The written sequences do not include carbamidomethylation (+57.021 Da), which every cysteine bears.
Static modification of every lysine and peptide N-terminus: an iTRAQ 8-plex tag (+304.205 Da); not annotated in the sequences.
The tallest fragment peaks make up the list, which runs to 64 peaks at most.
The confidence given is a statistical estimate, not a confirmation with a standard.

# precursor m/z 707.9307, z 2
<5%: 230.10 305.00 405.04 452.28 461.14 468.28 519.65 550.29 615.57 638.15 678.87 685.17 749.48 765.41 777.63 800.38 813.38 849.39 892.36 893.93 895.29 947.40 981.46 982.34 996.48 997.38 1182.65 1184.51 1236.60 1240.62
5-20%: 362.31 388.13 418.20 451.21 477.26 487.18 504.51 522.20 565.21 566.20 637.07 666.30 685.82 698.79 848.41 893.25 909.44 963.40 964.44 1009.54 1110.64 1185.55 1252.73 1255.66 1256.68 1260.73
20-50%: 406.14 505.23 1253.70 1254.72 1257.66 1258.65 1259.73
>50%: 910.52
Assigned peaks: y(1) +K 451.21, y(2) +N 565.21, y(3) +T 666.30, y(4) +F 813.38, y(5) +P 910.52, y(6) +V 1009.54, b(1) +T 406.14, b(2) +V 505.23, b(4) +PF 749.48, b(6) +TN 964.44, y(5)-H2O 892.36, b(2)-H2O 487.18, b(6)-NH3 947.40, a(2) 477.26, parent-H2O 2+ 698.79, y(1) 13C 452.28
Rank 1: TVPFTNK, 99%
Theoretical neutral mass: 1413.8441 Da; Intensity explained: 42%; Backbone bonds with an ion: 6 of 6; Protein match: Glutamine--tRNA ligase (GLN4, P13188); Neutral mass: 1413.847 Da

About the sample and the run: Sample: Saccharomyces cerevisiae. Peptides were generated by digestion with trypsin. Fragmentation was carried out by CID. The fragment scans are low resolution (about ±0.5 m/z).